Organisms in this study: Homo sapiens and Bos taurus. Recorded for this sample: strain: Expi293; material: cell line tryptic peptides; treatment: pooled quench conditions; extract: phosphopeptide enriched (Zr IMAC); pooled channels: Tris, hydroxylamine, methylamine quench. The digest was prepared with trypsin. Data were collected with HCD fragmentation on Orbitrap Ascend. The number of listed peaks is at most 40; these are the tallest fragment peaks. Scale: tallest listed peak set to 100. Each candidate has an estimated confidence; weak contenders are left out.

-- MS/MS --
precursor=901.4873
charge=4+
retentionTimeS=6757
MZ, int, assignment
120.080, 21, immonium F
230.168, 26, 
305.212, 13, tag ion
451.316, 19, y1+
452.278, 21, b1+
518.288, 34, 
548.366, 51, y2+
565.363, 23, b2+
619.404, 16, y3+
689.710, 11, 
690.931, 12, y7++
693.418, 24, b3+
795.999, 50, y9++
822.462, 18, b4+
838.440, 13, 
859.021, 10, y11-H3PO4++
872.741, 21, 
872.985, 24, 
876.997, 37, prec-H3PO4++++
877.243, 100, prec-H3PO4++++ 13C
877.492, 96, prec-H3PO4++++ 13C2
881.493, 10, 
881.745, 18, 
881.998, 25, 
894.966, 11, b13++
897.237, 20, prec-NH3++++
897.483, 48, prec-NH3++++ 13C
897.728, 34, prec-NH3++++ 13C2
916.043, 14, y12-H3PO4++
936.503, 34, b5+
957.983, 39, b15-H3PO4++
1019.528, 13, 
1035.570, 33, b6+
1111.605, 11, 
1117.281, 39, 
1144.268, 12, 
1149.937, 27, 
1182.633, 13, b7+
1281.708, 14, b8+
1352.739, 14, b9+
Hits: {"[+304.2071]-FIQENVFVAANHNGS[+79.9663]PLSIK[+304.2071]EAPK[+304.2071]": "firm, 99%"}
Monoisotopic mass: 3601.9480 Da
Intensity explained: 73%
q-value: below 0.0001
Source protein: Uridine 5'-monophosphate synthase (UMPS, P11172)
Location: 200-223
Precursor neutral mass: 3601.920 Da
Order not shown by the fragments: A10-N13, G14-S15, P16-L17, S18-E21